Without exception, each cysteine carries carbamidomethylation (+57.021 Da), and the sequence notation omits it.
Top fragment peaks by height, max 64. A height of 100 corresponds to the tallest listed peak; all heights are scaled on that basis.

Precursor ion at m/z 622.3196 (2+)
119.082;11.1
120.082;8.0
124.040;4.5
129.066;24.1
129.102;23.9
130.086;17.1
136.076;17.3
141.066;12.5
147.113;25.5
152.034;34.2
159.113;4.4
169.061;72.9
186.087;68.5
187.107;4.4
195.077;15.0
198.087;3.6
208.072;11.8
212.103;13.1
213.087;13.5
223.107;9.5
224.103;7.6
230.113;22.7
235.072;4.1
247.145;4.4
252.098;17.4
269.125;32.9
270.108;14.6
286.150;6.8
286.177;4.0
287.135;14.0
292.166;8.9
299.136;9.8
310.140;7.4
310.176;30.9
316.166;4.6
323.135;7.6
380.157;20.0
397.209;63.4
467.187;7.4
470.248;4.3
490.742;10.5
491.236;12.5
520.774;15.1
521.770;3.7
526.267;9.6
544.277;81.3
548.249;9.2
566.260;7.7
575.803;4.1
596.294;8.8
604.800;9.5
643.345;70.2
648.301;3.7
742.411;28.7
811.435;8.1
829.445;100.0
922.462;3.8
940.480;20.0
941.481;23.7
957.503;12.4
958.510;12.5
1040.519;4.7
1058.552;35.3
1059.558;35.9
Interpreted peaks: Imm-F at 120.082, y1-H2O+ at 129.102, y1-NH3+ at 130.086, Imm-Y at 136.076, y1+ at 147.113, internal SV-CO at 159.113, b2-NH3+ at 169.061, b2+ at 186.087, internal SV at 187.107, internal QT-H2O at 212.103, internal QT at 230.113, internal VF at 247.145, b3-H2O+ at 269.125, b3-NH3+ at 270.108, internal SVV at 286.177, b3+ at 287.135, y2-H2O+ at 292.166, y2+ at 310.176, y3+ at 397.209, y8-H2O++ at 470.248, y9-H2O++ at 520.774, y4-H2O+ at 526.267, y4+ at 544.277, y5+ at 643.345, y6+ at 742.411, y7-H2O+ at 811.435, y7+ at 829.445, y8-NH3+ at 940.480, y8-NH3+ iso1 at 941.481, y8+ at 957.503, y8+ iso1 at 958.510, y9+ at 1058.552, y9+ iso1 at 1059.558
Putative peptide: GQTQSVVFSYK (99%)
Mass error: +0.2 ppm
Intensity explained: 74%
Bonds covered: 9 of 10
Protein: Collagen alpha-1(IX) chain (COL9A1, P20849)
Protein positions: 148-158
Organism: Homo sapiens

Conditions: Species sampled: Homo sapiens. Fragmentation | HCD.